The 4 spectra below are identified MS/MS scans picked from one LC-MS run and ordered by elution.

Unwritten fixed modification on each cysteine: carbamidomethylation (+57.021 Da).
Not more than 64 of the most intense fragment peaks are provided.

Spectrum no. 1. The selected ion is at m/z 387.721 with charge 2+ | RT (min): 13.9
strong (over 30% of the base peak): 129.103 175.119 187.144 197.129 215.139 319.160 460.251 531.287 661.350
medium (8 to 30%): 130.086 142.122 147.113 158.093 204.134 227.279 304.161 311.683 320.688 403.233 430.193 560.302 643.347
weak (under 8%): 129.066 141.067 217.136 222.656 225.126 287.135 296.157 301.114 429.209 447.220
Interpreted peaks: 215.139 b2 | 197.129 b2-H2O | 129.103 y1-H2O | 319.160 y3 | 187.144 a2 | 661.350 y6 | 204.134 y2 | 147.113 y1 | 430.193 y4-NH3 | 643.347 y6-H2O | 560.302 y5 | 130.086 y1-NH3 | 447.220 y4 | 301.114 int. QN[+0.9840]G | 429.209 y4-H2O
Rank 1: ITLQN[+0.9840]GK [0.99]

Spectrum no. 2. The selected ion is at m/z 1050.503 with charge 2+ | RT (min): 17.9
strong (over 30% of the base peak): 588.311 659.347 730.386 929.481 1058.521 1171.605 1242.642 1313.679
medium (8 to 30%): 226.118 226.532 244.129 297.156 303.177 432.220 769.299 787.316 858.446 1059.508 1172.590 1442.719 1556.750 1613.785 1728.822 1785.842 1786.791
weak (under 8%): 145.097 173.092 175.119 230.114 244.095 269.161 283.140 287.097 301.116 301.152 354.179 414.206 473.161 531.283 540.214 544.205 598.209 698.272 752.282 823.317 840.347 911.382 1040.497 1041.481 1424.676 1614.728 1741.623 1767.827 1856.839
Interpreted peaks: 1058.521 y10 | 1242.642 y12 | 1171.605 y11 | 929.481 y9 | 1313.679 y13 | 730.386 y7 | 588.311 y5 | 659.347 y6 | 858.446 y8 | 303.177 y2 | 1785.842 y18 | 1442.719 y14 | 432.220 y3 | 1613.785 y16 | 226.118 b3-H2O | 1556.750 y15 | 1728.822 y17 | 244.129 b3 | 297.156 b4-H2O | 787.316 b9 | 769.299 b9-H2O | 1040.497 y10-H2O | 840.347 b10-H2O | 175.119 y1 | 354.179 b5-H2O | 173.092 int. AT | 911.382 b11-H2O | 414.206 y3-H2O | 1041.481 precursor-H2O²⁺ | 301.116 int. GNE | 531.283 y4 | 1767.827 y18-H2O | 301.152 int. ATAG | 145.097 int. AT-CO | 287.097 int. N[+0.9840]GN | 230.114 int. TAG
Rank 1: AATAGN[+0.9840]GNEAAIEAQAAGVEQR [0.99]

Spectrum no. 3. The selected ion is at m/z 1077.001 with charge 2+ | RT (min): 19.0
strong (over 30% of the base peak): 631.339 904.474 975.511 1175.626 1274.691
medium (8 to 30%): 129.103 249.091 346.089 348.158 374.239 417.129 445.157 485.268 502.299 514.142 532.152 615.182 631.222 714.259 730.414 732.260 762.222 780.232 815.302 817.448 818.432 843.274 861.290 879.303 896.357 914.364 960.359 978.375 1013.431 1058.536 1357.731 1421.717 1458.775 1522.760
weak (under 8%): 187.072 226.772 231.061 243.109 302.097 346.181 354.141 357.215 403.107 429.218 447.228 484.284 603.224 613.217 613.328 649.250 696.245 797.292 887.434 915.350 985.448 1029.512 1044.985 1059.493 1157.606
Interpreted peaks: 1175.626 y11 | 904.474 y8 | 975.511 y9 | 631.339 y5 | 1274.691 y12 | 502.299 y4 | 879.303 b8 | 817.448 y7 | 1522.760 y14 | 861.290 b8-H2O | 374.239 y3 | 1357.731 y13-CH4SO | 1458.775 y14-CH4SO | 348.158 int. TM[+15.9949]V | 1421.717 y13 | 249.091 int. TM[+15.9949] | 978.375 b9 | 714.259 b7-H2O | 730.414 y6 | 960.359 b9-H2O | 732.260 b7 | 631.222 b6 | 485.268 y4-NH3 | 346.089 int. DDD | 815.302 b8-CH4SO | 445.157 b4 | 129.103 y1-H2O | 1058.536 y10-H2O | 302.097 int. DGE | 231.061 int. DD | 484.284 y4-H2O | 357.215 y3-NH3 | 613.328 y5-H2O | 447.228 int. TM[+15.9949]VV | 887.434 y8-NH3 | 613.217 b6-H2O | 346.181 int. M[+15.9949]VV | 243.109 int. QN | 187.072 int. GE | 1157.606 y11-H2O | 403.107 int. DDDG | 603.224 a6
Rank 1: VDDDGETM[+15.9949]VVTASSVEQNLK [0.99]

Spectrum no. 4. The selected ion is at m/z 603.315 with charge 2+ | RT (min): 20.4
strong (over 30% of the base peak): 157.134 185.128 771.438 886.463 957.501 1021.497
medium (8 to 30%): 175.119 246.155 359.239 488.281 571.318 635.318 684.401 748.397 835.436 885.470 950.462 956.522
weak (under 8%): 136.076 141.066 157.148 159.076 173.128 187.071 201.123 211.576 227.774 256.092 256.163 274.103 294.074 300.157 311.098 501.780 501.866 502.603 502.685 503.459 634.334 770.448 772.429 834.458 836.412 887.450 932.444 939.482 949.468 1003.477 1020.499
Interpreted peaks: 157.134 a2 | 957.501 y9-CH4SO | 185.128 b2 | 771.438 y7-CH4SO | 886.463 y8-CH4SO | 1021.497 y9 | 950.462 y8 | 635.318 y5 | 835.436 y7 | 571.318 y5-CH4SO | 246.155 y2 | 175.119 y1 | 488.281 y4 | 684.401 y6-CH4SO | 359.239 y3 | 748.397 y6 | 274.103 int. ADS | 256.163 b3 | 201.123 int. SL | 173.128 int. SL-CO | 932.444 y8-H2O | 1003.477 y9-H2O | 300.157 int. LAD | 187.071 int. AD | 159.076 int. AD-CO | 256.092 int. ADS-H2O
Rank 1: ALADSLM[+15.9949]Q[+0.9840]LAR [0.99]

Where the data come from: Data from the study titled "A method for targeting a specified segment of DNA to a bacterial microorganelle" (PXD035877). Sample species: Escherichia coli. The study repurposes the Citrobacter freundii propanediol utilisation (Pdu) microcompartment, expressed in Escherichia coli, to package a specified DNA segment via an engineered LacI repressor targeted into the shell lumen. Twin-Strep-tagged microcompartments were affinity-purified, separated by SDS-PAGE, and selected gel bands were analysed by mass spectrometry to identify shell proteins and the PduD(1-18)-LacI-EGFP fusion. Sample conditions: strain: JW0336 (Keio collection, lacI deletion); material: affinity-purified Pdu microcompartments; treatment: L-arabinose induction; dose: 0.4% L-arabinose; time: 1 h induction; medium: M9 minimal medium with 0.2% glucose; extract: SDS-PAGE gel band tryptic digest; method: nanoLC C18, solariX XR FT-ICR, HCD MS/MS. Proteins were cut into peptides with trypsin. The data were collected using HCD fragmentation.